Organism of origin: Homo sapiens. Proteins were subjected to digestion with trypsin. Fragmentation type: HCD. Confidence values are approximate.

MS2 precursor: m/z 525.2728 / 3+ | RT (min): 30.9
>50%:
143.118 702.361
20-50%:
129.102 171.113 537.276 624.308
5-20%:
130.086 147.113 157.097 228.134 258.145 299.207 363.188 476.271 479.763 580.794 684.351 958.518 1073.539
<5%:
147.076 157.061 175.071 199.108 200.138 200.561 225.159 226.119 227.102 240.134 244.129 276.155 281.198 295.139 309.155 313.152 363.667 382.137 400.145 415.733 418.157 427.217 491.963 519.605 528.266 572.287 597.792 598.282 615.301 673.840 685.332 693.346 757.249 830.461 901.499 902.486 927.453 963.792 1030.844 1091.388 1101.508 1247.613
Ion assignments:
143.118 → a2+
702.361 → y6+
129.102 → y1-H2O+
624.308 → y12++
171.113 → b2+
537.276 → y10++
479.763 → y9++
228.134 → b3+
580.794 → y11++
476.271 → y4+
1073.539 → y10+
958.518 → y9+
363.188 → y3+
147.113 → y1+
157.097 → int(GV)
684.351 → y6-H2O+
258.145 → y2-H2O+
130.086 → y1-NH3+
693.346 → y14-H2O++
615.301 → y12-H2O++
830.461 → y7+
528.266 → y10-H2O++
244.129 → int(GVS)
415.733 → y7++
227.102 → int(PE)
598.282 → b7-H2O+
901.499 → y8+
427.217 → int(PELS)
673.840 → y13++
276.155 → y2+
175.071 → int(SS)
1247.613 → y12+
157.061 → int(SS-H2O)
199.108 → int(PE-CO)
200.138 → a3+
226.119 → int(GVS-H2O)
147.076 → int(SS-CO)
Peptide matches:
- GIGVSSN(+0.98)GAKPELSEK - 99%
Formula: C66H112N18O26 | Monoisotopic mass: 1572.7995 Da | Mass error: -1.9 ppm | Share of listed intensity explained: 91% | Protein: Arginine/serine-rich protein 1 (RSRP1, Q9BUV0) | Protein's organism: Homo sapiens | Precursor neutral mass: 1572.797 Da | Order not shown by the fragments: G1-I2, P11-E12